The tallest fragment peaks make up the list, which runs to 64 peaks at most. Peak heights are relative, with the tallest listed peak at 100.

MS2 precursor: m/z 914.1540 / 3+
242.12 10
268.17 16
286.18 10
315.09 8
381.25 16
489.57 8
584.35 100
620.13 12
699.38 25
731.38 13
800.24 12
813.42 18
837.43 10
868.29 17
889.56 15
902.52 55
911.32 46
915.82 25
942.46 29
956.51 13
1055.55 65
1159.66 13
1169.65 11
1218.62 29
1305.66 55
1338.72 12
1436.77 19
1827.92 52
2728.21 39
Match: SRLNVEWLGYSPGLLLENDPLAAGR (90%)
Molecular formula: C123H194N34O37; Matched intensity: 49%; Bonds covered: 8 of 24; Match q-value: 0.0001; Order taken from the database: S1-E6, W7-G9, G13-L16, N18-D19, P20-R25
Fragment annotation:
242.12 10 unassigned
268.17 16 internal PGL
286.18 10 unassigned
315.09 8 unassigned
381.25 16 internal PGLL
489.57 8 unassigned
584.35 100 y6
620.13 12 unassigned
699.38 25 b6
731.38 13 unassigned
800.24 12 unassigned
813.42 18 y8
837.43 10 unassigned
868.29 17 unassigned
889.56 15 unassigned
902.52 55 unassigned
911.32 46 unassigned
915.82 25 unassigned
942.46 29 y9
956.51 13 unassigned
1055.55 65 b9
1159.66 13 unassigned
1169.65 11 unassigned
1218.62 29 b10
1305.66 55 b11
1338.72 12 y13
1436.77 19 unassigned
1827.92 52 unassigned
2728.21 39 unassigned

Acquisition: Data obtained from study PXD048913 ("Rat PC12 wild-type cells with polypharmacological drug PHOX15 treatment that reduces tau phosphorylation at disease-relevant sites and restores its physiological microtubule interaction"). The sample comes from Rattus norvegicus. Enzyme used for proteolysis: trypsin. Instrument of acquisition: Q Exactive.